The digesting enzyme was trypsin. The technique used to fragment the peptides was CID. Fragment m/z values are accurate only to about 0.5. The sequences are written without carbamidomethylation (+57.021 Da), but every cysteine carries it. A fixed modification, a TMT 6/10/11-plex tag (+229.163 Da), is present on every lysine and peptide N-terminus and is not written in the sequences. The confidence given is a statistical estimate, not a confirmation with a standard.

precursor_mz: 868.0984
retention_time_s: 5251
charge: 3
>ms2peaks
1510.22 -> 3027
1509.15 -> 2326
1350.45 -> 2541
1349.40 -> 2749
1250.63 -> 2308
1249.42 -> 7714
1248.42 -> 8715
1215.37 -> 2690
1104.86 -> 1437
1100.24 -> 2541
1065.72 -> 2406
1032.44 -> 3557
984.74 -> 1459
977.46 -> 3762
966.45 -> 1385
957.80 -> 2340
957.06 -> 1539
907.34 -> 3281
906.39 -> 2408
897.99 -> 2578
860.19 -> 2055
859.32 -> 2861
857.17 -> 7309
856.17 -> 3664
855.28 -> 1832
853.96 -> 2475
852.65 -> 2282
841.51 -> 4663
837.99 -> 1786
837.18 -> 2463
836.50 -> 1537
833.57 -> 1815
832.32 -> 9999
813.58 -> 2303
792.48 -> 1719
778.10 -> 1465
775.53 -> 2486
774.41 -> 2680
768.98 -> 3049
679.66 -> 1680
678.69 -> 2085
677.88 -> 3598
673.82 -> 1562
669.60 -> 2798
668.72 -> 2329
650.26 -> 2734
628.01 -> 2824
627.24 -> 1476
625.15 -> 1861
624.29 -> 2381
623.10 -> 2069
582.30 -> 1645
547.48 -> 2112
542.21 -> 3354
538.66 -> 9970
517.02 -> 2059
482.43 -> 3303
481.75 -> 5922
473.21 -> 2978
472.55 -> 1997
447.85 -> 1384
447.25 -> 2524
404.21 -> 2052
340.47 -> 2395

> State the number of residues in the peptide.
Peptide length = 21 residues.

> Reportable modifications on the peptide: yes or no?
No, there is none to report.

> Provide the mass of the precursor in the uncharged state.
2601.273 Da, where the mass equals 3 times (m/z − 1.00728).

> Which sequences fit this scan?
ALGAHLTSICTPEEQDFVNDR
Estimated probability: 0.99
Other possibilities: none close

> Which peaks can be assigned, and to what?
404.21,y3
650.26,y5
1248.42,y10
1349.40,y11
906.39,y15++
542.21,b4
792.48,b6
547.48,b9++
627.24,b10++
677.88,b11++
977.46,b16++
1100.24,b18++
774.41,b6-H2O
668.72,b11-H2O++
447.25,b7++ or y7++
855.28,y14++ or b14++
1249.42,y10 13C
1350.45,y11 13C

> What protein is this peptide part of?
Brevican core protein (Bcan, Q61361, Mus musculus), residues 694 to 714.

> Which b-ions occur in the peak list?
b4, b6, b9, b10, b11, b16 and b18.